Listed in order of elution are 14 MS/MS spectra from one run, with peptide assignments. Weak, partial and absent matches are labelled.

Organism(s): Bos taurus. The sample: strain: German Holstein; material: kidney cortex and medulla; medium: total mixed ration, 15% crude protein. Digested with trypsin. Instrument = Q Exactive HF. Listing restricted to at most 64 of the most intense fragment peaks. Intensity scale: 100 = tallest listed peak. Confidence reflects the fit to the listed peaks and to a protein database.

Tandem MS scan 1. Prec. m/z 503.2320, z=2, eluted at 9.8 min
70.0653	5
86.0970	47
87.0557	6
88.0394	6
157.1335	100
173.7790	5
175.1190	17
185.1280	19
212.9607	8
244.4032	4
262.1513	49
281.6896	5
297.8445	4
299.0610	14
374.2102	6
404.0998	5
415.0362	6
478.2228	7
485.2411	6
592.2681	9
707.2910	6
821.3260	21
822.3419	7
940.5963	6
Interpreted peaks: 175.12 (y1 +R), 262.15 (y2 +S), 478.22 (y4 +TN[Deamidated]), 592.27 (y5 +N), 707.29 (y6 +D), 821.33 (y7 +N), 185.13 (b2 +AI), 157.13 (a2), 86.10 (Imm-L/I), 87.06 (Imm-N), 88.04 (Imm-D)
Peptide call: AINDNTN[Deamidated]SR
Posterior probability: 0.98

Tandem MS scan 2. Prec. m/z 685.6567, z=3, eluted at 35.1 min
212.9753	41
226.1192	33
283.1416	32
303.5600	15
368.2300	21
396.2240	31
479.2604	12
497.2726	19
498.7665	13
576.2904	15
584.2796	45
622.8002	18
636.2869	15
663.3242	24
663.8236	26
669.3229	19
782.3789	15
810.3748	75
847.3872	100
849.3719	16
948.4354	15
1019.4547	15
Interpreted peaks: 576.29 (y5), 847.39 (y7 +PC[Propionamide]), 948.44 (y8 +T), 622.80 (y11++ +PQA), 584.28 (b6), 810.37 (b8 +PE), 663.32 (b7-H2O), 782.38 (a8), 226.12 (internal PQ)
Peptide call: GRPASDPEPQATPC[Propionamide]WSGAR at M+1
Posterior probability: 0.90
Organism: Bos taurus

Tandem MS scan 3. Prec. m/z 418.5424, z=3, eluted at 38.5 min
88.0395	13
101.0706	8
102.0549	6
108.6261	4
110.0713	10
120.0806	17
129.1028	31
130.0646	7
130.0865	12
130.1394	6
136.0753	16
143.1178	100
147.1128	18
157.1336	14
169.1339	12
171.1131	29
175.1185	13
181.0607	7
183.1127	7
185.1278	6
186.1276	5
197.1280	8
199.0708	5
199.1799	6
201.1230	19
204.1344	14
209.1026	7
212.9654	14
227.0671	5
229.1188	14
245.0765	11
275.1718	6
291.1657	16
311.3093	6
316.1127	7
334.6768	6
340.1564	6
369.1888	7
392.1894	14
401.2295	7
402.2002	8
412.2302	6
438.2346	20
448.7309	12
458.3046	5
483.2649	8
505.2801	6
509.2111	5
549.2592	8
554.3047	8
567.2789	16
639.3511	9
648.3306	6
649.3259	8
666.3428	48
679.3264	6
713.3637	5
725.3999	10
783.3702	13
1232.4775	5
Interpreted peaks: 147.11 (y1 +K), 204.13 (y2 +G), 275.17 (y3 +A), 412.23 (y4 +H), 483.26 (y5 +A), 554.30 (y6 +A), 334.68 (y7++ +N), 783.37 (y8 +N[Deamidated]), 392.19 (y8++), 448.73 (y9++ +L), 505.28 (y10++ +L), 245.08 (b2 +ED), 129.10 (y1-H2O), 130.09 (y1-NH3), 227.07 (b2-H2O), 102.05 (a1), 88.04 (Imm-D), 110.07 (Imm-H)
Peptide call: EDLLN[Deamidated]NAAHAGK
Posterior probability: 0.80
Alternative assignments: EDLLNN[Deamidated]AAHAGK, probability 0.15
Organism: Bos taurus

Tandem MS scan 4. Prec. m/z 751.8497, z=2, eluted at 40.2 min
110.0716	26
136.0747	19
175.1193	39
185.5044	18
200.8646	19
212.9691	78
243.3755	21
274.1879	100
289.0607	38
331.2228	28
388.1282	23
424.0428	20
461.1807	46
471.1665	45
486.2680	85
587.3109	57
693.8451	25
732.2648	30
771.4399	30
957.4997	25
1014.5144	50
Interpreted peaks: 175.12 (y1 +R), 274.19 (y2 +V), 486.27 (y4 +PD), 587.31 (y5 +T), 771.44 (y7 +AL), 957.50 (y9 +GE), 1014.51 (y10 +G), 289.06 (b2 +HC[Trioxidation]), 388.13 (b3 +V), 732.26 (b7), 471.17 (b4-H2O), 110.07 (Imm-H)
Peptide call: HC[Trioxidation]VTGGEALTPDVR
Posterior probability: 0.90
Organism: Bos taurus

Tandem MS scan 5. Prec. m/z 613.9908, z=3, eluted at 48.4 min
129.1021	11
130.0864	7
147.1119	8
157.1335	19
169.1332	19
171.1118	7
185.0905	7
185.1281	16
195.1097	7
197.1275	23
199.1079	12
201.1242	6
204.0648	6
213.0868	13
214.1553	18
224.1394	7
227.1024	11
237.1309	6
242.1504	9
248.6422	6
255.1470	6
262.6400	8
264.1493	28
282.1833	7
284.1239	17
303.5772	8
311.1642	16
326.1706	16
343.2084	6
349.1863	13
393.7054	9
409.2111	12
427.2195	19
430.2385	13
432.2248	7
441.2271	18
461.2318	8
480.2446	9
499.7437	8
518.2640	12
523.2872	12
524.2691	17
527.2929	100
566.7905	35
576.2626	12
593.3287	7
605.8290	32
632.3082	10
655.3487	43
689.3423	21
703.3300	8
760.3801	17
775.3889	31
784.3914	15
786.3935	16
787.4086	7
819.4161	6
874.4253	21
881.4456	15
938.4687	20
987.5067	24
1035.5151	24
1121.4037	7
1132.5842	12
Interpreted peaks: 343.21 (y3 +APR), 430.24 (y4 +S), 527.29 (y5 +P), 264.15 (y5++), 655.35 (y7 +GA), 784.39 (y8 +E), 881.45 (y9 +P), 441.23 (y9++), 938.47 (y10 +G), 1035.52 (y11 +P), 518.26 (y11++), 566.79 (y12++ +P), 185.13 (b2 +AL), 282.18 (b3 +P), 255.15 (y2-NH3), 432.22 (y9-H2O++), 819.42 (y17-H2O++), 593.33 (b6-H2O), 157.13 (a2), 169.13 (internal PV-CO), 171.11 (internal TP-CO), 185.09 (internal PS), 197.13 (internal PV), 199.11 (internal TP), 227.10 (internal PE), 284.12 (internal GPE), 326.17 (internal PVE), 349.19 (internal PPPG), 427.22 (internal PVET), 524.27 (internal PVETP)
Peptide call: ALPVETPPPGPEGAPSAPR
Posterior probability: 0.99
Organism: Bos taurus

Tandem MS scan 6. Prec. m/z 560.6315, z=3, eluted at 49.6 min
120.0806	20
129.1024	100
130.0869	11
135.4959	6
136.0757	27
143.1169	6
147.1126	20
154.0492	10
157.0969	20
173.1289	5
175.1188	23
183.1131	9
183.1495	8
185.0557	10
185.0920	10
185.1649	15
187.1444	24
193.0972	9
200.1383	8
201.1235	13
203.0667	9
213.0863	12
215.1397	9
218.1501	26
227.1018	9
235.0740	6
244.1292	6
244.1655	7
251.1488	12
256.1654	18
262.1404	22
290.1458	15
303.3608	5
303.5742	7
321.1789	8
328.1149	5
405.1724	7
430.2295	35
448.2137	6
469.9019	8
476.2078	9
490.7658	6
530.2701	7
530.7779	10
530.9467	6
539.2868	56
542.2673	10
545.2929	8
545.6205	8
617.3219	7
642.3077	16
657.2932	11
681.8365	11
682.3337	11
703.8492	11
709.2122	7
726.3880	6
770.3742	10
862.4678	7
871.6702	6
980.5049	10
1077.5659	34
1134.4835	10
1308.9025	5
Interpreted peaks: 147.11 (y1 +K), 542.27 (y5), 657.29 (y6 +N[Deamidated]), 770.37 (y7 +I), 980.50 (y9 +PI), 490.77 (y9++), 1077.57 (y10 +P), 539.29 (y10++), 157.10 (b2 +GV), 256.17 (b3 +V), 130.09 (y1-NH3), 530.78 (y10-NH3++), 129.10 (a2)
Peptide call: GVVLSM[Oxidation]PPIIN[Deamidated]GNHSK
Posterior probability: 0.98
Organism: Bos taurus

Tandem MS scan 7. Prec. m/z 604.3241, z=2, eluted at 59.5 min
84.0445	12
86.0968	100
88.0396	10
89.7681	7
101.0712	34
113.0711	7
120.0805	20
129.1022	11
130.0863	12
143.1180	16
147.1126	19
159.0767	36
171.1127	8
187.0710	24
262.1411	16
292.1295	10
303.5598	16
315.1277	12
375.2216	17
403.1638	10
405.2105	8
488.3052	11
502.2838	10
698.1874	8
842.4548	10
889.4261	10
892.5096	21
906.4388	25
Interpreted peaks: 147.11 (y1 +K), 262.14 (y2 +D), 375.22 (y3 +L), 488.31 (y4 +L), 892.51 (y7 +YQL), 187.07 (b2 +DA), 315.13 (b3 +Q), 129.10 (y1-H2O), 130.09 (y1-NH3), 88.04 (a1), 159.08 (a2), 292.13 (internal QY), 405.21 (internal YQL), 84.04 (Imm-Q-NH3), 86.10 (Imm-L/I), 101.07 (Imm-Q)
Peptide call: DAQYQLLLDK at M+1
Posterior probability: 0.99
Organism: Bos taurus

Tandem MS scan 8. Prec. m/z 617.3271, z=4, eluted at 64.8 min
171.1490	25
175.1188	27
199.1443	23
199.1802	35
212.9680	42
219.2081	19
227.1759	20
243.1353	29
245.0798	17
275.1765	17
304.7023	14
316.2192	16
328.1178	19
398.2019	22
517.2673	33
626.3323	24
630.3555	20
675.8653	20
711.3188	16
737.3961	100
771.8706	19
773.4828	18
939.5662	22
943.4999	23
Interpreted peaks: 275.18 (y2 +QK), 737.40 (y6), 626.33 (y11++), 675.87 (y12++ +V), 227.18 (b2 +LI), 243.14 (y4-H2O++), 517.27 (y9-H2O++), 199.18 (a2), 171.15 (internal VV-CO), 199.14 (internal VV)
Peptide call: LIEESSIDEVVVTNTVPHEVQK at M+1
Posterior probability: 0.60
Alternative assignments: something unlisted, probability 0.40

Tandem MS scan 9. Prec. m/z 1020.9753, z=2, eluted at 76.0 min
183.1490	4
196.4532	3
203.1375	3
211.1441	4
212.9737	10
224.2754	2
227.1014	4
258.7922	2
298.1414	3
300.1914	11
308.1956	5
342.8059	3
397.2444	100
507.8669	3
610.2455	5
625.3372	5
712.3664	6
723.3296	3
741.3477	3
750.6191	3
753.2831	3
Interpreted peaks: 203.14 (y2 +LA), 300.19 (y3 +P), 397.24 (y4 +P), 625.34 (y6 +PM), 712.37 (y7 +S), 741.35 (b7), 610.25 (b6-H2O), 723.33 (b7-H2O), 183.15 (internal PL-CO), 211.14 (internal PL), 227.10 (internal PE), 298.14 (internal PEA), 308.20 (internal PPL)
Peptide call: ENSPEALAETASESPMPPLA
Posterior probability: 0.90
Organism: Bos taurus

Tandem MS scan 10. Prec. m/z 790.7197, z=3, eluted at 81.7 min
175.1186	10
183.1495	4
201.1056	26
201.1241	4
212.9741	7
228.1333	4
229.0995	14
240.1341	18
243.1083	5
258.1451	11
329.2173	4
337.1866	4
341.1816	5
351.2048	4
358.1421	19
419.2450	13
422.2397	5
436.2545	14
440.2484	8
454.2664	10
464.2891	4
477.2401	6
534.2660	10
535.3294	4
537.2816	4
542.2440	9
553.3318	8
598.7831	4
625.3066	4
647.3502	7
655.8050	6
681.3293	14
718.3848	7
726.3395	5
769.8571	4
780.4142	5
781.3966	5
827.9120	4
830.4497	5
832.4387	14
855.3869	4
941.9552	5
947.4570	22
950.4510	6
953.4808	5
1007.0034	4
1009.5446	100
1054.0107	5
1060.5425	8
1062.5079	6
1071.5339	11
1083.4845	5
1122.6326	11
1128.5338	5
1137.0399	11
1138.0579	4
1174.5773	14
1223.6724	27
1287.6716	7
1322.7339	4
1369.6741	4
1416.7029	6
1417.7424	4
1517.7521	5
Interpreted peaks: 175.12 (y1 +R), 419.25 (y3 +MI), 534.27 (y4 +D), 647.35 (y5 +I), 718.38 (y6 +A), 832.44 (y7 +N), 947.46 (y8 +D), 1060.54 (y9 +L), 1174.58 (y10 +N), 1287.67 (y11 +I), 1416.70 (y12 +E), 1517.75 (y13 +T), 827.91 (y14++ +H), 950.45 (y17++ +SGT), 1007.00 (y18++ +I), 1071.53 (y19++ +E), 1137.04 (y20++ +M), 229.10 (b2 +PM), 358.14 (b3 +E), 1083.48 (b10), 542.24 (b10++), 598.78 (b11++ +I), 655.81 (b12++ +N), 769.86 (b14++ +LD), 941.96 (y17-NH3++), 1062.51 (y19-H2O++), 1128.53 (y20-NH3++), 201.11 (a2), 201.12 (internal IS), 228.13 (internal IN), 240.13 (internal ISG-H2O), 258.15 (internal ISG)
Peptide call: PMEISGTHTEINLDNAIDMIR
Posterior probability: 0.99
Organism: Bos taurus

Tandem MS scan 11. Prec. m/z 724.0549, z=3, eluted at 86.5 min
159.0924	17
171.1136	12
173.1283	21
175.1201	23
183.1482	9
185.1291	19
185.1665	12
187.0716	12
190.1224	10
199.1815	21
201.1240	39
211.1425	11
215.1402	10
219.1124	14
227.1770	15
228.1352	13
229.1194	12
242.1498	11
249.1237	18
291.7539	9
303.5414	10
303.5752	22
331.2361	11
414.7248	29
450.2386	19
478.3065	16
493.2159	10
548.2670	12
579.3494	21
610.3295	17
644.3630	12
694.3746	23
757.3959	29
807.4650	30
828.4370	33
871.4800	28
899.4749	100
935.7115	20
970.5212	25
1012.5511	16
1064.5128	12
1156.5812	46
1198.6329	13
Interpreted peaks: 331.24 (y3 +ALK), 478.31 (y4 +F), 579.35 (y5 +T), 694.37 (y6 +D), 807.47 (y7 +L), 970.52 (y8 +Y), 1156.58 (y10 +GE), 610.33 (b5), 757.40 (b6 +F), 828.44 (b7 +A), 414.72 (b7++), 899.47 (b8 +A), 450.24 (b8++), 1012.55 (b9 +I), 1198.63 (b11 +GE), 871.48 (a8), 171.11 (internal IG), 183.15 (internal PL-CO), 185.13 (internal AI), 187.07 (internal GE), 201.12 (internal LD-CO), 211.14 (internal PL), 219.11 (internal FA), 229.12 (internal LD), 242.15 (internal AIG), 249.12 (internal TF)
Peptide call: NRPLEFAAIGEYLDTFALK at M+2
Posterior probability: 0.99
Organism: Bos taurus

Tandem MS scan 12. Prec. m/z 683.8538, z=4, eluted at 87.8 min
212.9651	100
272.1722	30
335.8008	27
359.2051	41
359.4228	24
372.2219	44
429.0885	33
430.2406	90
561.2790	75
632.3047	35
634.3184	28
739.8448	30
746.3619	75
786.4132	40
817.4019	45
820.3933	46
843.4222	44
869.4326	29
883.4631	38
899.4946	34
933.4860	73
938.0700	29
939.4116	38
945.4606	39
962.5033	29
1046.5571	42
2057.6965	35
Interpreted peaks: 272.17 (y2 +PR), 359.21 (y3 +S), 430.24 (y4 +A), 561.28 (y5 +M), 746.36 (y7 +NA), 817.40 (y8 +A), 945.46 (y9 +Q), 843.42 (y17++), 634.32 (b5), 820.39 (b6 +W), 933.49 (b7 +I), 1046.56 (b8 +I), 786.41 (internal PFIEWI)
Peptide call: FPFIEWIIPSLGSGLEQANAMASPR at M+1
Posterior probability: 0.90

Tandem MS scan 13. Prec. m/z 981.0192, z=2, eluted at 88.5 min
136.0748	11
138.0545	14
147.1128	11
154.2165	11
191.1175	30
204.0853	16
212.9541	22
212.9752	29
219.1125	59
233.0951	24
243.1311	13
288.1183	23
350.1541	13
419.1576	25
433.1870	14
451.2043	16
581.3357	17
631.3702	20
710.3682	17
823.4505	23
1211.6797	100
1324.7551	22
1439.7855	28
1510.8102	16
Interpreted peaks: 147.11 (y1 +K), 631.37 (y5), 1211.68 (y10), 1324.76 (y11 +L), 1439.79 (y12 +D), 1510.81 (y13 +A), 219.11 (b2 +AF), 350.15 (b3 +M), 451.20 (b4 +T), 433.19 (b4-H2O), 191.12 (a2), 233.10 (internal MT), 288.12 (internal TAD), 419.16 (internal MTAD), 710.37 (internal PNE[Methyl]LIE)
Peptide call: AFMTADLPNE[Methyl]LIELLEK
Posterior probability: 0.70
Alternative assignments: AFMTADLPNELIE[Methyl]LLEK, probability 0.05; AFMTADLPNELIELLE[Methyl]K, probability 0.05; something unlisted, probability 0.20
Organism: Bos taurus

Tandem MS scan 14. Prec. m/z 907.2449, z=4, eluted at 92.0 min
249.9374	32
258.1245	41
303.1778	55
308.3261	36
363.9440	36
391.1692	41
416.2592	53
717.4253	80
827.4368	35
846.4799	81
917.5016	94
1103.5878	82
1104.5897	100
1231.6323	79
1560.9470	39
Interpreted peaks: 303.18 (y2 +QR), 416.26 (y3 +I), 717.43 (y6 +STL), 846.48 (y7 +E), 917.50 (y8 +A), 1103.59 (y9 +W), 1231.63 (y10 +Q), 827.44 (b8), 258.12 (internal AW), 1104.59 (y9 13C)
Peptide call: LEAALSELVANAELLEELLAWIQWAESTLIQR at M+3
Posterior probability: 0.85
Alternative assignments: something unlisted, probability 0.15
Organism: Bos taurus